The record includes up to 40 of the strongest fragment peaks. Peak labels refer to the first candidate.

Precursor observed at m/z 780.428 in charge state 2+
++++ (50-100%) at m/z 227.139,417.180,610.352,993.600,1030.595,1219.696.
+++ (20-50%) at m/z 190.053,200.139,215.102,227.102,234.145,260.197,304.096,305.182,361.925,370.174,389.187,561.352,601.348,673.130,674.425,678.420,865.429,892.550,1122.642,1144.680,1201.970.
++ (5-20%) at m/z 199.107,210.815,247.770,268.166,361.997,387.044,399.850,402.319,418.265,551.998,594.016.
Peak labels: 260.20 -> y2; 674.43 -> y6; 1030.60 -> y9; 190.05 -> b1; 304.10 -> b2; 417.18 -> b3; 389.19 -> a3
Proposed peptides:
1. [+42.0106]-M[+15.9949]NILLQDPFAVLK	0.99
Chemical formula: C72H118N16O20S; Calculated monoisotopic mass: 1558.8429 Da; Intensity explained: 26%; Source protein: COMPASS component SWD1 (SWD1, P39706); Residues the ladder does not order: L5-D7, P8-V11, L12-K13

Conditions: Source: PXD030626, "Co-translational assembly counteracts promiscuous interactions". In terms of species, the sample is from Saccharomyces cerevisiae. Sample details: material: affinity pull-down eluate. The digestion used trypsin. The mass spectrometer used for acquisition was Orbitrap Fusion Lumos. Fragment m/z values are singly charged equivalents where a charge could be assigned, and as recorded otherwise.